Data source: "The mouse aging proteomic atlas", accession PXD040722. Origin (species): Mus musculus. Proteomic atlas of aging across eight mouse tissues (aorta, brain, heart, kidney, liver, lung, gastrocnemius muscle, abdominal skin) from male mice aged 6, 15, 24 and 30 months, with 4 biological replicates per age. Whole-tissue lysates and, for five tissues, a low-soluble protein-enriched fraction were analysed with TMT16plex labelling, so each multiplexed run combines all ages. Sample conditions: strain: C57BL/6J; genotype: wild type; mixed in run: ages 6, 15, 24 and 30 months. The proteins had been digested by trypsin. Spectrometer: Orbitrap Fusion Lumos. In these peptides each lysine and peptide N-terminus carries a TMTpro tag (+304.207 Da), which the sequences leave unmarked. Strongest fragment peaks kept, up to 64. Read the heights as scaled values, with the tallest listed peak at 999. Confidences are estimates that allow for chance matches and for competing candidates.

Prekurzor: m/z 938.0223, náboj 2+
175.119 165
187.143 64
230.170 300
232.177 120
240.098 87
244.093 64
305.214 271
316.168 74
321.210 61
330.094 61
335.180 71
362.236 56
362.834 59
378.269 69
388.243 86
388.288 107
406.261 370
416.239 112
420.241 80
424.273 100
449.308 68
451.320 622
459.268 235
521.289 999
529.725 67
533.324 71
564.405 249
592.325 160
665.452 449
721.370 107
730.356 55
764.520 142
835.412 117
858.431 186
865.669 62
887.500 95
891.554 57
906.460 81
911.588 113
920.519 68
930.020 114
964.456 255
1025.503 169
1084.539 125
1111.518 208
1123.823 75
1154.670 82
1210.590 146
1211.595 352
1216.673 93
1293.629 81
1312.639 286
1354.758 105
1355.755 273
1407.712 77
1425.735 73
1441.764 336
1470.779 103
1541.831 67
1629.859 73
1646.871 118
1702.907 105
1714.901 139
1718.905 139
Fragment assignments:
451.320	y1
564.405	y2
665.452	y3
764.520	y4
911.588	y5
1154.670	y7
1354.758	y9
406.261	b1
521.289	b2
592.325	b3
721.370	b4
835.412	b5
964.456	b6
1111.518	b7
1210.590	b8
1293.629	b9-H2O
378.269	a1
244.093	internal EN
305.214	cleaved tag
Leading candidate: TN(deam)AENEFVTIK
Confidence: confident, 99%
Also possible: n/a
PTMs: deamidation on N2
Theoretical neutral mass: 1874.0282 Da
Precursor mass error: +1.0 ppm
Bond coverage: 10 of 10
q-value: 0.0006
Stretches of unproven order: none